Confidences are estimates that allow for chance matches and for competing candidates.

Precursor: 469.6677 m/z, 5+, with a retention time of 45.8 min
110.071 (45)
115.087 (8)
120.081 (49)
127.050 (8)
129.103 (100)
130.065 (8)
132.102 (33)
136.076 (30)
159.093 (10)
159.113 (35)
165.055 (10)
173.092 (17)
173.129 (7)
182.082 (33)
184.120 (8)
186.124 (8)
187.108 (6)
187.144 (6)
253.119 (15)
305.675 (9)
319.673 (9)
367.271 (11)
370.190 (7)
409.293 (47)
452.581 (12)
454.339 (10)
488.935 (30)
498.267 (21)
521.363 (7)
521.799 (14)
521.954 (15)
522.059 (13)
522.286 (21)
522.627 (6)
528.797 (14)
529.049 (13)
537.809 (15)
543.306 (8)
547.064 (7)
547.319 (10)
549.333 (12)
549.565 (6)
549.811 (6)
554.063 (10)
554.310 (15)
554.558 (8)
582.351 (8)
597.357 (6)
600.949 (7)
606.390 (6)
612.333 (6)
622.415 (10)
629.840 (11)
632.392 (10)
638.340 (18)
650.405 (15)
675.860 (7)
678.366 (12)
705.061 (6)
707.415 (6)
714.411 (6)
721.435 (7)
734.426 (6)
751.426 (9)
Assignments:
y(1) +L 132.102
b(6) 638.340
b(6)(2+) 319.673
b(7) +I 751.426
b(9)(2+) +KY 521.799
b(11)(2+) +IC 629.840
b(12)(2+) +P 678.366
b(12)(3+) 452.581
b(13)(3+) +H 498.267
imm(H) 110.071
imm(Y) 136.076
Best hit: GIRSSHIKYICPHAPVRPVTL [fairly high]
Elemental formula: C106H174N32O26S; Calculated mass: 2343.2998 Da; Cleavages seen: 7 of 20; Species: Homo sapiens; Observed mass: 2343.302 Da

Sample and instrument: Species in the dataset: Escherichia coli and Homo sapiens. There was no protease digestion in this experiment. The fragmentation method was HCD, and the measurements were made on Orbitrap Exploris 480.